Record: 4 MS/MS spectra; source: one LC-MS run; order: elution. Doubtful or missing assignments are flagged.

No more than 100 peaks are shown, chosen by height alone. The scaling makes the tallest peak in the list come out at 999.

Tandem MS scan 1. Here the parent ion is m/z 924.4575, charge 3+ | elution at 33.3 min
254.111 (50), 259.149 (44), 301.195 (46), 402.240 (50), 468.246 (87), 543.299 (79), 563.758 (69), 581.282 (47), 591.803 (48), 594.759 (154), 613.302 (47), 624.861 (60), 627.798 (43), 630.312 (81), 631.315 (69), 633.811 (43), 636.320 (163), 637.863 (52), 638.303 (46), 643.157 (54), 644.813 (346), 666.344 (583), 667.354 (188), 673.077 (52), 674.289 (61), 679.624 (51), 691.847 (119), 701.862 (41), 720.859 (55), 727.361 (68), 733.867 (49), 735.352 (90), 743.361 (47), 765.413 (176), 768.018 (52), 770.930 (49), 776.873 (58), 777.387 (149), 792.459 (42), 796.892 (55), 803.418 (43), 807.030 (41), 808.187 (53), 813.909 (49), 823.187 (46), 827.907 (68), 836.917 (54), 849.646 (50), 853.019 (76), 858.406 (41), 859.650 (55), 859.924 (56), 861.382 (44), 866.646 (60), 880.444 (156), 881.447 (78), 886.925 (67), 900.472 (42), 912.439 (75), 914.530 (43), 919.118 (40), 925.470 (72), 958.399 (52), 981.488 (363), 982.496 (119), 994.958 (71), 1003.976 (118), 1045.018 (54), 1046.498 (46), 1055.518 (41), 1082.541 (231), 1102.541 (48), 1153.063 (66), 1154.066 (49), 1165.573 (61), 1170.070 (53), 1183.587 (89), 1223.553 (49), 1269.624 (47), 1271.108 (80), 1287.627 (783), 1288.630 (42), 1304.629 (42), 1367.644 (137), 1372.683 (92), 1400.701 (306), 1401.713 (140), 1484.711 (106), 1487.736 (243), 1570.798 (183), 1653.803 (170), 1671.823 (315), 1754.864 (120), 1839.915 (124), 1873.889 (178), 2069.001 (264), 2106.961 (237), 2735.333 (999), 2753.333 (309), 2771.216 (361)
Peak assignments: 468.246 y4; 666.344 y6; 765.413 y7; 880.444 y8; 981.488 y9; 1082.541 y10; 1183.587 y11; 1754.864 y17; 1287.627 b12; 1400.701 b13; 1487.736 b14; 1003.976 b19^2; 1269.624 b24^2; 1165.573 y11-H2O; 633.811 y12-H2O^2; 733.867 y14-H2O^2; 691.847 b13-H2O^2; 1570.798 b15-H2O; 1671.823 b16-H2O; 836.917 b16-NH3^2; 886.925 b17-H2O^2; 1873.889 b18-H2O; 1045.018 b20-NH3^2; 1304.629 b25-NH3^2; 881.447 y8+i; 982.496 y9+i; 1288.630 b12+i; 1401.713 b13+i
Match: NTITK(+57.02)TDADGNVISTTTTDVPTSFSK, probability 30%

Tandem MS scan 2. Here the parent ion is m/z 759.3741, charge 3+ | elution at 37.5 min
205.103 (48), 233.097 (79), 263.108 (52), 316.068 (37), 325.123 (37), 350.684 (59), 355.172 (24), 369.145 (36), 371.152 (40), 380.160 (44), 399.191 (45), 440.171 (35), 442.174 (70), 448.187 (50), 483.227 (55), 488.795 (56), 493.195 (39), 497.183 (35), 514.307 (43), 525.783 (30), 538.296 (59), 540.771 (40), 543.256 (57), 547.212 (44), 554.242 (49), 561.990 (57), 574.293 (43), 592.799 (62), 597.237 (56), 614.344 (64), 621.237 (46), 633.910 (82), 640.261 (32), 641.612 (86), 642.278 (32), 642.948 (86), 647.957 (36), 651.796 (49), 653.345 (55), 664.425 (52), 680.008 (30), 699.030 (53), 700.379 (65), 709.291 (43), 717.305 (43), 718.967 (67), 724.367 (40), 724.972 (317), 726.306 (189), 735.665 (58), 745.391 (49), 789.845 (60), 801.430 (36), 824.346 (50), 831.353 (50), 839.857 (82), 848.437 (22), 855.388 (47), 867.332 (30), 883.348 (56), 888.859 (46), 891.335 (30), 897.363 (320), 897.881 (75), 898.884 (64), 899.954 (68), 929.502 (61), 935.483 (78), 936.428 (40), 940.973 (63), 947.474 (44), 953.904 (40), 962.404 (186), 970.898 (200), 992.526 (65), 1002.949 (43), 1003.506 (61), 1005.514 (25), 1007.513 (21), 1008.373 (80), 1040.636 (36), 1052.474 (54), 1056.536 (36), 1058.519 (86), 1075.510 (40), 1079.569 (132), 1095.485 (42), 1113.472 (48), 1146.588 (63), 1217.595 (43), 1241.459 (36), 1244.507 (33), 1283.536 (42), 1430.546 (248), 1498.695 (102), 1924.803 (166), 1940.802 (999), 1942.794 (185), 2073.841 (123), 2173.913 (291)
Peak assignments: 1005.514 y10; 1217.595 y12; 1007.513 y19^2; 574.293 b6; 801.430 b8; 929.502 b9; 1058.519 b10; 1498.695 b15-NH3
Match: FGGAQLVQQEPDASSFPNGGIR with an M+1 precursor, probability 25%

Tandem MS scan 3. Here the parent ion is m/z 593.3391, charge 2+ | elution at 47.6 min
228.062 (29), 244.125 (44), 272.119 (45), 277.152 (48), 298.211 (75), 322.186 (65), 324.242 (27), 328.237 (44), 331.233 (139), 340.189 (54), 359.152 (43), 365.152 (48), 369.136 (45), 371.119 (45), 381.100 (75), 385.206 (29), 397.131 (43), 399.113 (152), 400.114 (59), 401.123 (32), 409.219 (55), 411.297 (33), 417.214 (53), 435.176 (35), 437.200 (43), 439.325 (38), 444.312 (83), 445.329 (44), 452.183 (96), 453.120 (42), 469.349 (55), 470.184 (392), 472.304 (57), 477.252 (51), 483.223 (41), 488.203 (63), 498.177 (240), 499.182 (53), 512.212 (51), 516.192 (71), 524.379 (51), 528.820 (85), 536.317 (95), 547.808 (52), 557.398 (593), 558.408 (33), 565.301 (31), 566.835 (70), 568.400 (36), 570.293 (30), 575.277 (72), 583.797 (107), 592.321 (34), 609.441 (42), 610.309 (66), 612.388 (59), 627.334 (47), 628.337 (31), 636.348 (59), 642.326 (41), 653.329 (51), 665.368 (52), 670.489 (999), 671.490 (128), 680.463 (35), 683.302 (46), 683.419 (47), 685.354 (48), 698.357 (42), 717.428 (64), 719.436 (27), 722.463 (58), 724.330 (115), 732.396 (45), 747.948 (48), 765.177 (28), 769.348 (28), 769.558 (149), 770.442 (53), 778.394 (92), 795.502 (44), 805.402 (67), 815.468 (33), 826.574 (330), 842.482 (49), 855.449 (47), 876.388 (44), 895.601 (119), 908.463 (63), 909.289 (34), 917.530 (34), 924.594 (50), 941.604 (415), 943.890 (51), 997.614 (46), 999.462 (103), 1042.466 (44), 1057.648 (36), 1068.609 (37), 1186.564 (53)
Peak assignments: 331.233 y3; 444.312 y4; 557.398 y5; 670.489 y6; 769.558 y7; 826.574 y8; 941.604 y9; 528.820 y10^2; 516.192 b5; 855.449 b8; 924.594 y9-NH3; 399.113 b4-H2O; 498.177 b5-H2O; 298.211 internal LLA; 385.206 internal N(+0.98)GVL; 411.297 internal ILLA; 439.325 internal VLIL; 400.114 b4-H2O+i; 499.182 b5-H2O+i; 671.490 y6+i
Match: EDN(+0.98)GVLILLAK, probability 95%

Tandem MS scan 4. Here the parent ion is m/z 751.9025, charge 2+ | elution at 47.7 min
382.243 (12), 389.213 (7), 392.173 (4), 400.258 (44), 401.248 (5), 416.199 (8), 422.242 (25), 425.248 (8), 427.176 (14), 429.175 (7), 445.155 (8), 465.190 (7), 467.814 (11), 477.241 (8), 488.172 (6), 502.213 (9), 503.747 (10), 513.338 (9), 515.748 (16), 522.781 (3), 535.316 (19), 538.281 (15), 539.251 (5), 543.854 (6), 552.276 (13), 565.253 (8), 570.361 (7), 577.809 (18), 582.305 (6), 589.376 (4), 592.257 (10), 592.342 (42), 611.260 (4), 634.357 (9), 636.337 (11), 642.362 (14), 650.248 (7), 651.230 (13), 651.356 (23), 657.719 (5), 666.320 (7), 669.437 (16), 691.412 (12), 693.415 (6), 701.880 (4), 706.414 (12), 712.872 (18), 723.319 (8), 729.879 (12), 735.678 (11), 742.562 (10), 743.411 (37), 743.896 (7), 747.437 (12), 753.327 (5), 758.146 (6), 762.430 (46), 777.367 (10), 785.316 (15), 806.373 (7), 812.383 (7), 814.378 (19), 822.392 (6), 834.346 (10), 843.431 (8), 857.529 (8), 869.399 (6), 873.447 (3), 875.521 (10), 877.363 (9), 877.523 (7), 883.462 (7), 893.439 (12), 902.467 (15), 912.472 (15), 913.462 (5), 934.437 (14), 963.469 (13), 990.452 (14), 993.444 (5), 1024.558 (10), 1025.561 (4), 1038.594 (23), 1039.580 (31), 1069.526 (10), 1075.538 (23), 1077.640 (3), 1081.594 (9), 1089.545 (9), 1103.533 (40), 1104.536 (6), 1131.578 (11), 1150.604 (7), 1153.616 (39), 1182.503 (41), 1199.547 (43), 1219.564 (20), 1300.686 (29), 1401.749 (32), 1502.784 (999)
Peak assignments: nothing assigned
Match: unassigned

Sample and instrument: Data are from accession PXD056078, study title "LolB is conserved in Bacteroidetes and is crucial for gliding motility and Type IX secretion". Sample source (organism): Flavobacterium johnsoniae. Membranes pelleted by ultracentrifugation, inner membrane solubilized with N-lauroylsarcosine; FASP trypsin digestion; nanoElute2 60 min gradient, C18 25 cm column; timsTOF Pro PASEF; PEAKS label-free quantification. Proteolysis was carried out with trypsin. Measured on timsTOF Pro.